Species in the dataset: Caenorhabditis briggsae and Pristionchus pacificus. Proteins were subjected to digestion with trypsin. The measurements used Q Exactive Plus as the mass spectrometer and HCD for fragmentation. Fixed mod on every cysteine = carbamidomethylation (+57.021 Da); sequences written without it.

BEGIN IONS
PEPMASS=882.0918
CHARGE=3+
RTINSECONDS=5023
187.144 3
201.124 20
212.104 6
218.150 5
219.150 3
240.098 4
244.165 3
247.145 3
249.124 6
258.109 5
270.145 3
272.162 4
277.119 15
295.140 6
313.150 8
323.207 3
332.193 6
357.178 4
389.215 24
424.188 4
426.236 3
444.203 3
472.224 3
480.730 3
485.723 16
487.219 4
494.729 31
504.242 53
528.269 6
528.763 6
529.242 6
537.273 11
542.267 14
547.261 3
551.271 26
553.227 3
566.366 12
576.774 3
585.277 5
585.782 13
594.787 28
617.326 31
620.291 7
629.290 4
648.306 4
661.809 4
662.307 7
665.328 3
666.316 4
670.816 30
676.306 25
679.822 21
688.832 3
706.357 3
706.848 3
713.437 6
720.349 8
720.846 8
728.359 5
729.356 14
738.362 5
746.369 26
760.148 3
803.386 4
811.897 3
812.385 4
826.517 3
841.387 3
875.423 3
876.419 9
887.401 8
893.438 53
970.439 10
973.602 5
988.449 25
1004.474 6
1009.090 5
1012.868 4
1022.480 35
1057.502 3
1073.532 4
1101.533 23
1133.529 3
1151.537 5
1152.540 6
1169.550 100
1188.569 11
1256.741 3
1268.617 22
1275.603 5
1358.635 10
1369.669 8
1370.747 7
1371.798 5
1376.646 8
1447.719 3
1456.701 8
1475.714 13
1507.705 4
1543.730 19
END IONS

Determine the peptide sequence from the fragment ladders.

Precursor record: m/z 882.0918 | charge 3+ | neutral mass 2643.254 Da.

y-ion series, C-terminus onward, starting at 19.018 (water plus a proton):
y2 218.150: +199.132 = possibly A + K (order not shown)
y3 332.193: +114.043 = N
y4 389.215: +57.022 = G
y5 504.242: +115.027 = perhaps D
y6 617.326: +113.084 = L/I
y7 746.369: +129.043 = E
y8 893.438: +147.069 = F
y9 1022.480: +129.042 = E
y10 1169.550: +147.070 = F
y11 1268.617: +99.067 = V
y12 1369.669: +101.052 = T
y13 1456.701: +87.032 = S
y14 1543.730: +87.029 = S
Step from the final y ion to the whole peptide (MH+): 1100.53 = an unresolved gap

b ladder as read from the N-terminus, with a proton (1.007) as the base:
b? 547.261: +546.254 = an unresolved gap
b? 676.306: +129.045 = E
b? 887.401: +211.095 = possibly N + P (order not shown)
b? 988.449: +101.048 = T
b? 1101.533: +113.084 = L/I
b? 1188.569: +87.036 = S
b? 1275.603: +87.034 = S
b? 1376.646: +101.043 = T
b? 1475.714: +99.068 = V

Together the steps give <546.254>E<211.095>TLSSTVFEFEL<115.027>GN<199.132>, with each open stretch written as its mass. Mass does not tell L from I, so L stands for either.

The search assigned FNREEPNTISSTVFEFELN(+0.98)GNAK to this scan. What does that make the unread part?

FNRE weighs 546.255, for the gap of 546.254.
PN weighs 211.096, for the gap of 211.095.
N(+0.98) weighs 115.027, for the gap of 115.027.
AK weighs 199.132, for the gap of 199.132.
The whole peptide comes to 2643.245 Da, against 2643.254 measured.

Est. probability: 0.99
Explained peaks:
201.124: y2-NH3
212.104: internal PN
218.150: y2
219.150: internal VF-CO
247.145: internal VF
249.124: internal FE-CO
277.119: internal FE
295.140: internal PNT-H2O
313.150: internal PNT
332.193: y3
389.215: y4
424.188: internal FEF
426.236: internal PNTI
444.203: b7^2+
485.723: b8-H2O^2+
487.219: y5-NH3
494.729: b8^2+
504.242: y5
542.267: b9-H2O^2+
547.261: b4
551.271: b9^2+
553.227: internal FEFE
585.277: y10^2+
585.782: b10-H2O^2+
594.787: b10^2+
617.326: y6
676.306: b5
679.822: b12-H2O^2+
688.832: b12^2+
728.359: y7-H2O
729.356: b13-H2O^2+
738.362: b13^2+
746.369: y7
803.386: b14-NH3^2+
811.897: b14^2+
875.423: y8-H2O
876.419: b15^2+
887.401: b7
893.438: y8
970.439: b8-H2O
988.449: b8
1004.474: y9-H2O
1022.480: y9
1073.532: a9
1101.533: b9
1151.537: y10-H2O
1152.540: y10-H2O iso1
1169.550: y10
1188.569: b10
1268.617: y11
1275.603: b11
1358.635: b12-H2O
1369.669: y12
1376.646: b12
1447.719: a13
1456.701: y13
1475.714: b13
1543.730: y14